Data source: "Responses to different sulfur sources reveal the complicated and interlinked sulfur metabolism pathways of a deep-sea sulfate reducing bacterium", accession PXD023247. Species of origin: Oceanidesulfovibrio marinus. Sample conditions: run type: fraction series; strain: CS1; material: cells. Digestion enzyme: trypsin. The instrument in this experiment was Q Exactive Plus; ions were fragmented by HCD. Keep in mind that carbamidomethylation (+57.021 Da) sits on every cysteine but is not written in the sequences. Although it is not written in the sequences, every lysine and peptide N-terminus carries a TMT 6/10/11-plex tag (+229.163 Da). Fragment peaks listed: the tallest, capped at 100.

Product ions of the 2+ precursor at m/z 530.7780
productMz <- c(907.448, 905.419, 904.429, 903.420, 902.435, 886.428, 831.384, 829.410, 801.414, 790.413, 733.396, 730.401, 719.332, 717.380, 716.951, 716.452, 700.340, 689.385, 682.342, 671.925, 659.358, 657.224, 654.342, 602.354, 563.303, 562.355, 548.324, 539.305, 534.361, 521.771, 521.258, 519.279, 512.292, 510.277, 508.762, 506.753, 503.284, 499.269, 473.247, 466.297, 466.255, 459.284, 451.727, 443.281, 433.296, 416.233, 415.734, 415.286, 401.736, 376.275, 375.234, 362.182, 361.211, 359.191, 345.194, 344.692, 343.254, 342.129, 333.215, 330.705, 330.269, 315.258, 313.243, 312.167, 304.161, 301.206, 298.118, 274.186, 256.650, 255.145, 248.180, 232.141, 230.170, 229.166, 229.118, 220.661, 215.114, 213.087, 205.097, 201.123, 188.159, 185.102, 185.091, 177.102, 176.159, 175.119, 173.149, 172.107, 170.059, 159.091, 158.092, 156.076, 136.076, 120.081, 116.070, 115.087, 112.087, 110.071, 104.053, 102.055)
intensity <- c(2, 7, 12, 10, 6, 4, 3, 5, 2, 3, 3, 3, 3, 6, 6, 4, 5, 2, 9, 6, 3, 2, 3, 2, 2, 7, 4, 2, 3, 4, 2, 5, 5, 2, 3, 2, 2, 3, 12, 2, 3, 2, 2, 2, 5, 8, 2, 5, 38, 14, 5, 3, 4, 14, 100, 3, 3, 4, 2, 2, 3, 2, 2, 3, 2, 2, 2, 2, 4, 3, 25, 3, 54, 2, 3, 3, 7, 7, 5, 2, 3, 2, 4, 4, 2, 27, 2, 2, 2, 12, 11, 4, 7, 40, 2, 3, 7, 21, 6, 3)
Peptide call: MGTYFGR (60%) / other (40%)
Observed mass: 1059.541 Da
Fragment assignments:
104.053	Imm-M
112.087	Imm-R-NH3
120.081	Imm-F
136.076	Imm-Y
158.092	y1-NH3
175.119	y1
215.114	y2-NH3
230.170	intact tag
232.141	y2
333.215	a1
361.211	b1
362.182	y3-NH3
519.279	b3
521.771	precursor-H2O++
682.342	b4
700.340	y6
801.414	a5
829.410	b5
886.428	b6